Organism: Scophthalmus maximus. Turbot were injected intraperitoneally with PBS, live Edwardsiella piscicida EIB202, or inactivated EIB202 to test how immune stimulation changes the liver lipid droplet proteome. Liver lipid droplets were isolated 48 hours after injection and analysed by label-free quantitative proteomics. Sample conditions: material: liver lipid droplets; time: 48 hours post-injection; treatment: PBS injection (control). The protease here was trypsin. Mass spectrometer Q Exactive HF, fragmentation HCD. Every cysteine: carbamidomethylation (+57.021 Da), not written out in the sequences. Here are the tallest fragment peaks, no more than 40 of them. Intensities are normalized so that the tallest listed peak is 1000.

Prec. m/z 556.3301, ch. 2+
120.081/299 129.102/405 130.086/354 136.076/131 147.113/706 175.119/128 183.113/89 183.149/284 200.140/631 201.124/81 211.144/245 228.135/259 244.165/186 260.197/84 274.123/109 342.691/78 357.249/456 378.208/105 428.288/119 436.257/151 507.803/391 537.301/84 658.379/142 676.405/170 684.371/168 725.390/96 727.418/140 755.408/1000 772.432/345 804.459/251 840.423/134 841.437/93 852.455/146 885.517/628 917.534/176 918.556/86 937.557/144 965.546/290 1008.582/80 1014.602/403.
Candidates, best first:
  PPLQTFAPLK	99%
Calculated mass: 1110.6437 Da; Mass error: +1.7 ppm; Bond coverage: 9 of 9; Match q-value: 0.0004; Residues the ladder does not order: none
Annotated peaks: immonium F = 120.081 | y1-H2O = 129.102 | y1-NH3 = 130.086 | y1 = 147.113 | internal-PL-CO = 183.149 | internal-PL = 211.144 | y2 = 260.197 | y3 = 357.249 | y4 = 428.288 | b4 = 436.257 | y9(2+) = 507.803 | b5 = 537.301 | y6 = 676.405 | b6 = 684.371 | a7 = 727.418 | b7 = 755.408 | y7 = 804.459 | b8 = 852.455 | y8 = 917.534 | a9 = 937.557 | b9 = 965.546 | y9 = 1014.602